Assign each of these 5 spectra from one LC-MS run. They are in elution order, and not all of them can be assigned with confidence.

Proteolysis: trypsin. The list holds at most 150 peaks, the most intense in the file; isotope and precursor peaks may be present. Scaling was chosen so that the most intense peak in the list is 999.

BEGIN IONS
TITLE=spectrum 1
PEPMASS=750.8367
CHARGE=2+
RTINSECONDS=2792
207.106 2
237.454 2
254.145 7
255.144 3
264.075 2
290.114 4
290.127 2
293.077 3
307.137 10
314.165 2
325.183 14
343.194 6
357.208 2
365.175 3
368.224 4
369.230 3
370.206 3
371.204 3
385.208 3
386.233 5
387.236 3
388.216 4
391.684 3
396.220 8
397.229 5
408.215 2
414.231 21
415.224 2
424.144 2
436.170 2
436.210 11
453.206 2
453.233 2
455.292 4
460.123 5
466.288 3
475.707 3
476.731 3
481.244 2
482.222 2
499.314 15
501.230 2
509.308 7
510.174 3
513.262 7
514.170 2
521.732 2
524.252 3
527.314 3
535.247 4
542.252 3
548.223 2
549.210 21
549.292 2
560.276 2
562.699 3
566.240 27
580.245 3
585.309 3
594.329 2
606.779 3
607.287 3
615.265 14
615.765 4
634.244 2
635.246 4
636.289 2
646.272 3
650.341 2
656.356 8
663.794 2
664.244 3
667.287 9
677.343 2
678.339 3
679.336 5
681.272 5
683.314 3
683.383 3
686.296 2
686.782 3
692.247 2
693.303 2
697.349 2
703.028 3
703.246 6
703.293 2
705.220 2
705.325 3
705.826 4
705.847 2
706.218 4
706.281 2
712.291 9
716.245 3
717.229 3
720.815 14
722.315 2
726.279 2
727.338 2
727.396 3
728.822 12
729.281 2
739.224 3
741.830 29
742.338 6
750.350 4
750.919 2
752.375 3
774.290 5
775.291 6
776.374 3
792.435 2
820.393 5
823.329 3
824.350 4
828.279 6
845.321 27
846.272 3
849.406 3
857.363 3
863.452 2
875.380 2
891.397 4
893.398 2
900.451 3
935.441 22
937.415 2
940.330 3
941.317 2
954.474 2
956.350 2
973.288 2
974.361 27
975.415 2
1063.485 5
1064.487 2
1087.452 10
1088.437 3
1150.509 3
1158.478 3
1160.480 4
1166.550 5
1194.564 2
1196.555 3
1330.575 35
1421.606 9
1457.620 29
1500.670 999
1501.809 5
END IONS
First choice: GLTAAIEAADQMC(+57.02)K with a sodium ion in place of a proton (+21.982 Da) (unlocalised)
Confidence in the match: 0.40
Other contenders: none
Explained peaks:
precursor 1500.67
y12 1330.58
precursor-H2O^2 741.83
y4 566.24
y8 974.36
y7 845.32
b10 935.44
b5 414.23
y4-NH3 549.21
y11^2 615.27
b4-H2O 325.18
y9 1087.45
y2 307.14
b7 656.36
b5-H2O 396.22
b3-H2O 254.15
b6-H2O 509.31
y5 703.25
b4 343.19
precursor-H2O^2 M+1 742.34
y6 774.29
b11 1063.49
y11^2 M+1 615.77
y2-NH3 290.11
b6 527.31
b8 727.40
y10 1158.48
b11 M+1 1064.49
y8-H2O 956.35

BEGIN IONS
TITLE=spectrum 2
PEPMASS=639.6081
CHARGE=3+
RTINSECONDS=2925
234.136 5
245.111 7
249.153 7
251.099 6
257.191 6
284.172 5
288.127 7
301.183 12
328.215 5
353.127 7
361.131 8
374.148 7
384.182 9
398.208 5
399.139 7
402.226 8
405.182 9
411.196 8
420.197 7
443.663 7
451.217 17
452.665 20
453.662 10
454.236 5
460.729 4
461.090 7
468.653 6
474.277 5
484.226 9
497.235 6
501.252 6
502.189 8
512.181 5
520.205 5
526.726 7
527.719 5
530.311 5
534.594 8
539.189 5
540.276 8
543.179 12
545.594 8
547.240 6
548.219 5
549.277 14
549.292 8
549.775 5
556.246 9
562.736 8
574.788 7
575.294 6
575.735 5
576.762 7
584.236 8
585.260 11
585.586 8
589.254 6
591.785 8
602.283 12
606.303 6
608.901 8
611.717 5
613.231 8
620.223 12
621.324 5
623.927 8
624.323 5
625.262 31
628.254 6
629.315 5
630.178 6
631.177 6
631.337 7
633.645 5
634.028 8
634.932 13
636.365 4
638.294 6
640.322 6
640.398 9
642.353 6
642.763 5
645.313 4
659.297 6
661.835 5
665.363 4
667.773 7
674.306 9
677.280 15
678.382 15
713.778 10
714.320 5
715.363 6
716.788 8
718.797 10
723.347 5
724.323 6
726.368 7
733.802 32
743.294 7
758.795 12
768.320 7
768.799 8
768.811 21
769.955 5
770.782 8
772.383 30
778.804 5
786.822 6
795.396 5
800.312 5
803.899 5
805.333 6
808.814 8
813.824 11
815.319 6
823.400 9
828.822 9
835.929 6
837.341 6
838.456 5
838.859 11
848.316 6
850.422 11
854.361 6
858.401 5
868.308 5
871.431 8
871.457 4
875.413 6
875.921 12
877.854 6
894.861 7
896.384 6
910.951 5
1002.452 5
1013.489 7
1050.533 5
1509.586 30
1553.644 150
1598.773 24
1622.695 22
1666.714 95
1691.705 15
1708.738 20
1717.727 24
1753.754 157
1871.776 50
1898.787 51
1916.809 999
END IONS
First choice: YSISNTAEYGDYITGPK plus a calcium ion in place of two protons (+37.947 Da), site not determined
Confidence in the match: 0.40
Other contenders: none
Explained peaks:
precursor 1916.81
y16 1753.75
y14 1553.64
y15 1666.71
y13^2 733.80
y14-NH3^2 768.81
b4 451.22
y6 678.38
y3 301.18
y8 850.42
y15^3 556.25
y4 402.23
y12-H2O^2 667.77
y14-H2O^2 768.32
y9 1013.49
y5-H2O^2 249.15
b2 251.10
b5-H2O 547.24

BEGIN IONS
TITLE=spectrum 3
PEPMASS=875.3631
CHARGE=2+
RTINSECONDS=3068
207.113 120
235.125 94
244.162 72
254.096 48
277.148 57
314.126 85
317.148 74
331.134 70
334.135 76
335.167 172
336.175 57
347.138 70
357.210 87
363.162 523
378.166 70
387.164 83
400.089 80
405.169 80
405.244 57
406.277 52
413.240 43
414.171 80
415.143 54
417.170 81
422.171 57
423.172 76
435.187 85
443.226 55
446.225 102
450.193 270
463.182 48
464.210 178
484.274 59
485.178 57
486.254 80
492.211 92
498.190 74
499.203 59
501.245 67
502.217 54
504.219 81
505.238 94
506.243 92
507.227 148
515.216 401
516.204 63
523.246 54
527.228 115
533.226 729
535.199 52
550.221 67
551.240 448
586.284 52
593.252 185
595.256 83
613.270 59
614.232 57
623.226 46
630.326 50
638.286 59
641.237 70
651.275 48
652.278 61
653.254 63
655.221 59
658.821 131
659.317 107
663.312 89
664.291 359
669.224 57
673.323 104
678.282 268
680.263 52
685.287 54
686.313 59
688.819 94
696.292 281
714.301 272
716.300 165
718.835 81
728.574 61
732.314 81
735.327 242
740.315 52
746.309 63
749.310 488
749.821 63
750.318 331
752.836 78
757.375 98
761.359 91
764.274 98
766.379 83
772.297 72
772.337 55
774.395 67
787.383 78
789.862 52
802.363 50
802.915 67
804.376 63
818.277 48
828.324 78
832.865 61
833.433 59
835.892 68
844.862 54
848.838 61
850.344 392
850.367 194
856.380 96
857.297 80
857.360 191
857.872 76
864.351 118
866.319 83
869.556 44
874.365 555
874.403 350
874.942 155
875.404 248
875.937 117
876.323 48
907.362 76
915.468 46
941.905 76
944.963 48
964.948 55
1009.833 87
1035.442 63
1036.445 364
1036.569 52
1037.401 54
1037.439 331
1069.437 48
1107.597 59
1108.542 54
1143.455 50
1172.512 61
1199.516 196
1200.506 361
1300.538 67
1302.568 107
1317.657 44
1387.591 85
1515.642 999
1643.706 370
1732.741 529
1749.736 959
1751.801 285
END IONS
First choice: SFQSTYWDAAQ(+0.98)EGMK
Confidence in the match: 0.99
Other contenders: none
Explained peaks:
y13 1515.64
precursor 1749.74
b5-H2O 533.23
b3 363.16
y13-H2O^2 749.31
b5 551.24
y9 1036.45
y6 664.29
y9 M+1 1037.44
b6-H2O 696.29
b6 714.30
b4 450.19
y7 735.33
y8 850.37
y5 593.25
y4 464.21
a3 335.17
a2 207.11
y12 1387.59
y8-NH3^2 417.17
y11 1300.54
a6 686.31
a5 523.25
y12-H2O^2 685.29

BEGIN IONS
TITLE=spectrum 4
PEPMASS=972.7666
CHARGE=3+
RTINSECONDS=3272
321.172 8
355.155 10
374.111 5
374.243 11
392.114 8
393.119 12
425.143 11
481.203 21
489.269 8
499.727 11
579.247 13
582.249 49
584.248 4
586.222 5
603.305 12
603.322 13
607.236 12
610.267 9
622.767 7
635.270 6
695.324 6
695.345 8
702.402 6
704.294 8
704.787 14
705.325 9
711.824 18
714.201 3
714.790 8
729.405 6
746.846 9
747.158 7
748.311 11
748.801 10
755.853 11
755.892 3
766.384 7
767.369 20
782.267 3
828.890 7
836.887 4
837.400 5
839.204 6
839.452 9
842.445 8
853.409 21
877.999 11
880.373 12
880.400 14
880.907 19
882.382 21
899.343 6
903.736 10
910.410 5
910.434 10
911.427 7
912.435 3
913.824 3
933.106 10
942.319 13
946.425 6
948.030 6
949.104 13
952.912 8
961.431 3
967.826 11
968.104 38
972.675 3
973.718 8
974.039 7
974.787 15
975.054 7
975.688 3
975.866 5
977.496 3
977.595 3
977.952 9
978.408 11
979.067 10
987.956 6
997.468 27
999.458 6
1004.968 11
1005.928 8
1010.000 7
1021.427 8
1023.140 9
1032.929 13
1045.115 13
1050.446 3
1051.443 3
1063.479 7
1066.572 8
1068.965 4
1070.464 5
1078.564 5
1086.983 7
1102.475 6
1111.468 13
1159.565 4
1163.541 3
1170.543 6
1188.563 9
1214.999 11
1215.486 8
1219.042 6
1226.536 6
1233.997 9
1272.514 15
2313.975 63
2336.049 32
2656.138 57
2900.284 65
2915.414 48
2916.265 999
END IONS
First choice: FLLDNPYTH(+57.02)TYSYSC(+57.02)SGSAITC(+57.02)SSK
Confidence in the match: 0.35
Other contenders: none
Explained peaks:
precursor 2916.27
y20 2313.98
y23 2656.14
y5 582.25
y10 997.47
y4 481.20
y8 853.41
b14^2 M+1 880.91
b11^2 711.82
b14^2 880.40
b19^2 1111.47
b5 603.32
y11^2 579.25
b3 374.24
y9 910.43
b12-NH3^2 746.85
y3 321.17
b4 489.27
y6 695.35
y13^2 704.29
y12^2 622.77
y7 766.38
b19-H2O^2 1102.48
b13^2 836.89

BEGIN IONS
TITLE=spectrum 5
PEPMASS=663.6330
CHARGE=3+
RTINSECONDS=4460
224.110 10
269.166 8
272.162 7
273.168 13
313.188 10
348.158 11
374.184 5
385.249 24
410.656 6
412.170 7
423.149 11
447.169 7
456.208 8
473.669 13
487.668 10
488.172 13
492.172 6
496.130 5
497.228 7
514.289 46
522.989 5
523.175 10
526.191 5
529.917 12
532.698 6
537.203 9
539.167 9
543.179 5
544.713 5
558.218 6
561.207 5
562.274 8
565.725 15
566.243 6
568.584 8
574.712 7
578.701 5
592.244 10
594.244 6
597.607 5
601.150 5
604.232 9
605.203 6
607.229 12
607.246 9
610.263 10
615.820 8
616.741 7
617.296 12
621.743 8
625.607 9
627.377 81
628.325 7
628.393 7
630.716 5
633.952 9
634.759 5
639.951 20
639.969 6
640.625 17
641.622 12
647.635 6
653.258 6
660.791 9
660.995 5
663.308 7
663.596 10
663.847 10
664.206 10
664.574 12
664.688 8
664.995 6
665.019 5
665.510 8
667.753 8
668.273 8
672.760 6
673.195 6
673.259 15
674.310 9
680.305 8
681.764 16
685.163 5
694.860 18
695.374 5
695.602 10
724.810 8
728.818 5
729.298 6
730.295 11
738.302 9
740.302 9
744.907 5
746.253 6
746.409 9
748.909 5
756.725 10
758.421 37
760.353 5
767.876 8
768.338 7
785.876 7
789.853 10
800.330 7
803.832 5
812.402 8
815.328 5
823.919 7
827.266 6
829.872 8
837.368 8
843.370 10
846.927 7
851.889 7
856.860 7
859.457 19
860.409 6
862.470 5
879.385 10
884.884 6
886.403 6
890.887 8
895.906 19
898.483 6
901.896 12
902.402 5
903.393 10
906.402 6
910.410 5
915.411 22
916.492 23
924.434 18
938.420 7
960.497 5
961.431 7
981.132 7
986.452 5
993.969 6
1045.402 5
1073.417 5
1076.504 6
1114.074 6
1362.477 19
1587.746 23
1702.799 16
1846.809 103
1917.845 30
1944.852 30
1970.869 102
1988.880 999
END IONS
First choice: AAGSDLEYEVGTMIEIPR and a calcium ion in place of two protons (+37.947 Da), position not fixed by the fragments
Confidence in the match: 0.90
Other contenders: none
Explained peaks:
precursor 1988.88
y16 1846.81
y5 627.38
y4 514.29
y6 758.42
y17 1917.85
y3 385.25
y8 916.49
y13 1587.75
y16-NH3^2 915.41
y17^3 639.95
y7 859.46
y14 1702.80
y14-NH3^2 843.37
b6-H2O 497.23
y14^2 851.89
y15-H2O^2 886.40
a10 1045.40
y12-H2O^2 728.82
b10 1073.42